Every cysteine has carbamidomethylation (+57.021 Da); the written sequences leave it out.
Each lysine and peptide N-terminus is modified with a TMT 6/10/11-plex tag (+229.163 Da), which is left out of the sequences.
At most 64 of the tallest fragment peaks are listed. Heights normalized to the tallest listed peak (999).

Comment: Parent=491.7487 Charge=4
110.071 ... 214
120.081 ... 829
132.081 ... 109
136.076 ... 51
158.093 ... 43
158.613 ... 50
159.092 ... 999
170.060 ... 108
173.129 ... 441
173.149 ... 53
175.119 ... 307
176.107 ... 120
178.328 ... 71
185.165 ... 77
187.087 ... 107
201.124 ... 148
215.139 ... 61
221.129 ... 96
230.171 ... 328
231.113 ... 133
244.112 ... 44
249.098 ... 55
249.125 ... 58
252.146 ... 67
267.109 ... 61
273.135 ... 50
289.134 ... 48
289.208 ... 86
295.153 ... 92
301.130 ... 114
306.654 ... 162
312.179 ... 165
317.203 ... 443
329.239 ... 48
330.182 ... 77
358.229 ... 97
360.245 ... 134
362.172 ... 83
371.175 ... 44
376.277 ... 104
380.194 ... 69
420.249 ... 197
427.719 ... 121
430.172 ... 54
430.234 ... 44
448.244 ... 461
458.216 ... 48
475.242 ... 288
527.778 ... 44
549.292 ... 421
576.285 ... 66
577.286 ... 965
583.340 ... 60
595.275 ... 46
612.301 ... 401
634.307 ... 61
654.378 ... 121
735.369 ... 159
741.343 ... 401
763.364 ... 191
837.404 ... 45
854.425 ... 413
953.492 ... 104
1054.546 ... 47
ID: SMEWFTVIEHYHR - very high, 99%
PTMs: only the fixed ones; Chemical formula: C88[13C]4H131N22[15N]O23S; Mass error: +2.2 ppm; Share of listed intensity explained: 85%; Protein: Myosin-binding protein C, slow-type (MYBPC1, Q00872); Position in protein: 975-987; Organism: Homo sapiens; Observed mass: 1962.966 Da
Ion assignments: y1 +R (175.12); y2 +H (312.18); y3 +Y (475.24); y4 +H (612.30); y4 2+ (306.65); y5 +E (741.34); y5 2+ (371.18); y6 +I (854.43); y6 2+ (427.72); y7 +V (953.49); y8 +T (1054.55); y8 2+ (527.78); b1 +S (317.20); b2 +M (448.24); b3 +E (577.29); b4 +W (763.36); y1-NH3 (158.09); y2-NH3 (295.15); y3-NH3 (458.22); y4-NH3 (595.28); y5-H2O 2+ (362.17); y6-NH3 (837.40); b2-H2O (430.23); a1 (289.21); a2 (420.25); a3 (549.29); a4 (735.37); internal TV-CO (173.13); internal TV (201.12); internal FT-CO (221.13); internal FT-H2O (231.11); internal EH-H2O (249.10); internal FT (249.13); internal EH (267.11); internal HY-CO (273.14); internal HY (301.13); internal IEH (380.19); internal EHY (430.17); Imm-H (110.07); Imm-F (120.08); Imm-Y (136.08); Imm-W (159.09); tag ion (230.17)

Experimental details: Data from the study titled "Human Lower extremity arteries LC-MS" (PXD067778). The sample was obtained from Homo sapiens. The sample: material: lower extremity artery. Cleavage enzyme: trypsin. Acquisition details: instrument TripleTOF 5600, fragmentation HCD.